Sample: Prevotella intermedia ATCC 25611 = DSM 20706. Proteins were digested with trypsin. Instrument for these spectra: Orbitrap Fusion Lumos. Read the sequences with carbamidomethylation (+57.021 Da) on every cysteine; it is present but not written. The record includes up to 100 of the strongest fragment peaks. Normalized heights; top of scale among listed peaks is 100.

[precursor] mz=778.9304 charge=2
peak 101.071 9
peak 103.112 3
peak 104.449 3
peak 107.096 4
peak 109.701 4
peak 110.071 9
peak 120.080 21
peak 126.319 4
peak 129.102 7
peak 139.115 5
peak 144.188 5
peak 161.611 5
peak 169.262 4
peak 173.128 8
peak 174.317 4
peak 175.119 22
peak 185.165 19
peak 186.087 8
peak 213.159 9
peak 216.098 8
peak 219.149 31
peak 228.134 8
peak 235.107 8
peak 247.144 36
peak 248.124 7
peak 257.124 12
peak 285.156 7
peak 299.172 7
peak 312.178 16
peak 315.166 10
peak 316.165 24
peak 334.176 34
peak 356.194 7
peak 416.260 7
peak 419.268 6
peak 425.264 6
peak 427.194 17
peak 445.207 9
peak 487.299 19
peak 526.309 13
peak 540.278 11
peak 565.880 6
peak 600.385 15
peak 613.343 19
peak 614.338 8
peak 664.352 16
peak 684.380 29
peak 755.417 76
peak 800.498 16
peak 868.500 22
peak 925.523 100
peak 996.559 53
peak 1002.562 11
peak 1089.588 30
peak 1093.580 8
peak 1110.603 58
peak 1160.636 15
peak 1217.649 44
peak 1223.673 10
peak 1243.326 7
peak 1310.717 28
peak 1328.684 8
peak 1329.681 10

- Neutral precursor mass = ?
  It comes to 1555.846 Da, via (m/z − 1.00728) × 2.

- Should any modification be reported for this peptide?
  Negative.

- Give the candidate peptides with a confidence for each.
  VFSLNAGLAASTIHR
Confidence: confident

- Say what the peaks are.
  110.07 → imm(H)
120.08 → imm(F)
175.12 → y1
186.09 → internal-NA
219.15 → a2
228.13 → internal-LN
235.11 → internal-FS
247.14 → b2
299.17 → internal-LNA
312.18 → y2
315.17 → internal-SLN
316.17 → b3-H2O
334.18 → b3
356.19 → internal-LNAG
425.26 → y3
526.31 → y4
613.34 → y5
684.38 → y6
755.42 → y7
868.50 → y8
925.52 → y9
996.56 → y10
1093.58 → y11-NH3
1110.60 → y11
1310.72 → y13
Apparently also in the isolation window: VIQGASSDSLLAIQR (2+, m/z 779.43): b2 213.16, y3 416.26, y4 487.30, y5 600.39, y7 800.50, y9 1002.56, y10 1089.59, y12 1217.65